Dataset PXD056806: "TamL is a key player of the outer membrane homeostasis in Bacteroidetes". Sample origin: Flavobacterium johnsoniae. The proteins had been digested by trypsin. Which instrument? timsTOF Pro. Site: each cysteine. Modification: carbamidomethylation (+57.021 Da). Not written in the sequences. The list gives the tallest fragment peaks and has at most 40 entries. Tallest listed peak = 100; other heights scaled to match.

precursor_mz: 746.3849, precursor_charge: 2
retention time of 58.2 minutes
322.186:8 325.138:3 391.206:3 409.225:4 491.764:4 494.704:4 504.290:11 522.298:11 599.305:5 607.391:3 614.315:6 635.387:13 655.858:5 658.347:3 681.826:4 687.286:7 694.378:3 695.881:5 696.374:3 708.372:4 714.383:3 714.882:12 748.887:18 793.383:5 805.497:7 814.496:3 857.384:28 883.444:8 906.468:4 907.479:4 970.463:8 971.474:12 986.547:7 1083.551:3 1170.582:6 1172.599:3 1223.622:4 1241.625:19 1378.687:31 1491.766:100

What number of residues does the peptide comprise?
The peptide has 13 residues.

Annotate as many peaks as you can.
y5+: 687.29
y7+: 857.38
y8+: 970.46
y9+: 1083.55
y10+: 1170.58
y11+: 1241.63
y12+: 1378.69
b3+: 322.19
b4+: 409.23
b5+: 522.30
b6+: 635.39
b8+: 805.50
y7-CH4SO+: 793.38
y8-CH4SO+: 906.47
y11-H2O+: 1223.62
b4-H2O+: 391.21
b5-H2O+: 504.29
a6+: 607.39
prec-CH4SO++: 714.38
prec+: 1491.77

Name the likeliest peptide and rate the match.
IHASILGLYDSM(+15.99)R (confident)